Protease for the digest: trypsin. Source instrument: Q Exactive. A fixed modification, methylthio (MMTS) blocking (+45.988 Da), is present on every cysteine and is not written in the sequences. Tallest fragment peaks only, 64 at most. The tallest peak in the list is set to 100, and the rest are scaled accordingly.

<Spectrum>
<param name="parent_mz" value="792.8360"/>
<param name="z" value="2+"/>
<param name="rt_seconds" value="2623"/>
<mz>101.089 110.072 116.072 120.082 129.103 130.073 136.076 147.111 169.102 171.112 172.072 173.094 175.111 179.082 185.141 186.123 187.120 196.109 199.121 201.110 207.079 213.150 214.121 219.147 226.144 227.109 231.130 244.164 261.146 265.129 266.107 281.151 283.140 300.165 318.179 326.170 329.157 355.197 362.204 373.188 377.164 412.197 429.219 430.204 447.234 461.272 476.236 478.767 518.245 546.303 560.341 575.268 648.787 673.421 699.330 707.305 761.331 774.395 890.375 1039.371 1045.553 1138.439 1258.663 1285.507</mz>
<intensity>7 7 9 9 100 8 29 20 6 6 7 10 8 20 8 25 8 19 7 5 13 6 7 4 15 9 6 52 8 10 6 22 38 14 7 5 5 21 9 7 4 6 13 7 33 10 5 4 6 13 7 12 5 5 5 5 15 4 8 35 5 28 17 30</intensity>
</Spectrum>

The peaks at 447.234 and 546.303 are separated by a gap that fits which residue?
The gap equals 99.069 and corresponds to valine (V), which has a residue mass of 99.068.

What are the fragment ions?
147.111 is y1 +K | 244.164 is y2 +P | 575.268 is y5 +SDE | 761.331 is y7 +GE | 890.375 is y8 +E | 1039.371 is y9 +C | 1138.439 is y10 +V | 1285.507 is y11 +F | 707.305 is y12^2 +K | 172.072 is b2 +NG | 300.165 is b3 +K | 447.234 is b4 +F | 546.303 is b5 +V | 129.103 is y1-H2O | 355.197 is y3-H2O | 283.140 is b3-NH3 | 430.204 is b4-NH3 | 186.123 is GK internal | 120.082 is immonium F

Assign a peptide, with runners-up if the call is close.
NGKFVCEGESDEPK, probability 99%

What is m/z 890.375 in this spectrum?
The ion y8 accounts for m/z 890.375: the last 8 residues (EGESDEPK), charge 1+.